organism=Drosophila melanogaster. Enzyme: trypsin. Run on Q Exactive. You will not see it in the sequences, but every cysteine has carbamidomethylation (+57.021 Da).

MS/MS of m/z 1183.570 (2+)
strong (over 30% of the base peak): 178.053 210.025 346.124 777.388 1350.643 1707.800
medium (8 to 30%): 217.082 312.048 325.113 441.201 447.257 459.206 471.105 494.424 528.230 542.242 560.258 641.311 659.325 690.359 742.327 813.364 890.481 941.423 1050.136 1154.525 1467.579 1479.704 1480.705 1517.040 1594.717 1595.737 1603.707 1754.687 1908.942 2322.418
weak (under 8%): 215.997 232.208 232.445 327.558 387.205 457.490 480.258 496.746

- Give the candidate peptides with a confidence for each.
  {"SEEITVLDEPVNVQAYDSETK": 0.99}

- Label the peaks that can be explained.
  1350.643 (y12), 346.124 (b3), 1707.800 (y15), 1594.717 (y14), 217.082 (b2), 641.311 (b6-H2O), 1480.705 (y13 isotope), 542.242 (b5-H2O), 742.327 (y6), 459.206 (b4), 659.325 (b6), 813.364 (y7), 1479.704 (y13), 1154.525 (y10), 560.258 (b5), 941.423 (y8), 441.201 (b4-H2O)